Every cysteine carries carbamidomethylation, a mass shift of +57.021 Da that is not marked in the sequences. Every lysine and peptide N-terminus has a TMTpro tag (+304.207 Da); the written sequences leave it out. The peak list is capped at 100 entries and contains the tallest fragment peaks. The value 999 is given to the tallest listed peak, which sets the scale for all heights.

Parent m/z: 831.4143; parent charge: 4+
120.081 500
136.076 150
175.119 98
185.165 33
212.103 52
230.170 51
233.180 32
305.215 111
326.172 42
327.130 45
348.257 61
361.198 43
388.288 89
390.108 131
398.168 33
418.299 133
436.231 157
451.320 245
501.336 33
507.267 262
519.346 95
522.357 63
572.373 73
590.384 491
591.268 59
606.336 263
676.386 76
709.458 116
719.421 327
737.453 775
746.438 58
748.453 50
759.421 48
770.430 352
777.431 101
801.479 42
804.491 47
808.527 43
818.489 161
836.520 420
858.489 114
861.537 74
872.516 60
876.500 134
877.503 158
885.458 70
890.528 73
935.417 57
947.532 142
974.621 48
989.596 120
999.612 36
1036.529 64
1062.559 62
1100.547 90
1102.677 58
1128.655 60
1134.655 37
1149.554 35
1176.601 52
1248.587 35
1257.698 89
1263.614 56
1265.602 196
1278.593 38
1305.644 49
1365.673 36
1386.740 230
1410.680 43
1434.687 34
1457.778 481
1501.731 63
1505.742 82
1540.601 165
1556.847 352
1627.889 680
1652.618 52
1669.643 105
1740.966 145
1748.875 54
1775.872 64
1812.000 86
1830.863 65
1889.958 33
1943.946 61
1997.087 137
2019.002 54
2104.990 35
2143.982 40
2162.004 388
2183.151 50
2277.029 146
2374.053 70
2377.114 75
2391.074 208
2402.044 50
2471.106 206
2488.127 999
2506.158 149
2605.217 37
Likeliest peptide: unknown
Neutral mass: 3321.628 Da

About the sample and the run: The sample under study is from Rattus norvegicus. Sample details: material: hippocampus; time: aged (70 weeks old at start); tmt mix: ethanol gavage and water gavage rats; fraction: 2. Proteolysis: trypsin. The spectra were recorded on Q Exactive HF.